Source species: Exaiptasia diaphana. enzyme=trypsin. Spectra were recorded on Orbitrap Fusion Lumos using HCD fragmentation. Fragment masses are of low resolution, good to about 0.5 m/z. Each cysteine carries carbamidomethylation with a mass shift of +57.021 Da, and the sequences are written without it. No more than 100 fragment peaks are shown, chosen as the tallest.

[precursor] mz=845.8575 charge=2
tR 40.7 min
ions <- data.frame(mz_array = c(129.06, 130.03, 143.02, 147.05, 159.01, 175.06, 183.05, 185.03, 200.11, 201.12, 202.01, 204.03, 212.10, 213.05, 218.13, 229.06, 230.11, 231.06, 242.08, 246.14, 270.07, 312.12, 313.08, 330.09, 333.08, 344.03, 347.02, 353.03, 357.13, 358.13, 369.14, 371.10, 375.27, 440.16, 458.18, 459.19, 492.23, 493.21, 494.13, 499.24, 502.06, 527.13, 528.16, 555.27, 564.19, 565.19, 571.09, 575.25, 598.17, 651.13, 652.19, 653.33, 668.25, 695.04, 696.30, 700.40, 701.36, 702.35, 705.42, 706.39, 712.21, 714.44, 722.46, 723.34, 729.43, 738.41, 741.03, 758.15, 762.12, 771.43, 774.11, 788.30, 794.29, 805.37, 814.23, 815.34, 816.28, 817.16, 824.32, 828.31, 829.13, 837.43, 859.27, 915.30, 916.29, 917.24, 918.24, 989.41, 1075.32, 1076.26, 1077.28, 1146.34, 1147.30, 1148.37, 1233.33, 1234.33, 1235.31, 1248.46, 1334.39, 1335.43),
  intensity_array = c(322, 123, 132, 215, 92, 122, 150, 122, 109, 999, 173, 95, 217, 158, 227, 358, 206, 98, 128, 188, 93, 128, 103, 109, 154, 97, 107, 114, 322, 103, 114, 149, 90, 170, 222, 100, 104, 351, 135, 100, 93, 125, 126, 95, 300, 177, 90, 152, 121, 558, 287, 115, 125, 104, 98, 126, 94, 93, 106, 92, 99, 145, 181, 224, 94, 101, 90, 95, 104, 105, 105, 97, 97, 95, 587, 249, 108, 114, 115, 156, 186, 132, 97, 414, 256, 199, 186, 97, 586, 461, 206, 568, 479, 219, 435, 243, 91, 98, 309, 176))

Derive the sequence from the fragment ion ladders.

The precursor's neutral mass is 1689.700 Da, given m/z 845.8575 and charge 2+.

y ions in order from the C-terminus, measured from water plus a proton (19.018):
y1 147.05: +128.03 = K/Q
y2 218.13: +71.08 = A
y3 333.08: +114.95 = D
y4 493.21: +160.13 = C(+57.02)
y5 564.19: +70.98 = A
y6 651.13: +86.94 = S
y7 814.23: +163.10 = Y
y8 915.30: +101.07 = T
y9 1075.32: +160.02 = C(+57.02)
y10 1146.34: +71.02 = A
y11 1233.33: +86.99 = S
y12 1334.39: +101.06 = T
What remains between the final y ion and the whole peptide (MH+)? 356.32 = a stretch that the mass alone does not identify

b ladder, starting at 1.007 for a proton, read from the N-terminus:
b2 229.06: +228.05 = a gap, perhaps D + L/I, or E + V, or M + P, or N + N
b3 357.13: +128.07 = K/Q
b4 458.18: +101.05 = T

Together the steps give <228.05>(K/Q)TSACTYSACDA(K/Q), with each open stretch written as its mass.

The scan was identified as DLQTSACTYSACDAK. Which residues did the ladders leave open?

Gap 228.05 -> DL (228.111)
Peptide mass: 1689.697 Da (calculated).

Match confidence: 0.99
Annotation:
- a2, 201.12
- y7, 814.23
- y9, 1075.32
- y10, 1146.34
- y6, 651.13
- y10 isotope, 1147.30
- y9 isotope, 1076.26
- y11, 1233.33
- y8, 915.30
- b2, 229.06
- y4, 493.21
- y1-H2O, 129.06
- b3, 357.13
- y12, 1334.39
- y5, 564.19
- y6 isotope, 652.19
- y8 isotope, 916.29
- y7 isotope, 815.34
- y11 isotope, 1234.33
- y2, 218.13
- b4, 458.18
- y1, 147.05
- y12 isotope, 1335.43
- b4-H2O, 440.16
- y3, 333.08
- y4 isotope, 494.13
- b5-NH3, 528.16
- b5-H2O, 527.13
- b6-H2O, 598.17
- y2-H2O, 200.11
- b3 isotope, 358.13
- y14 2+, 788.30
- b8-H2O, 859.27
- b7-H2O, 758.15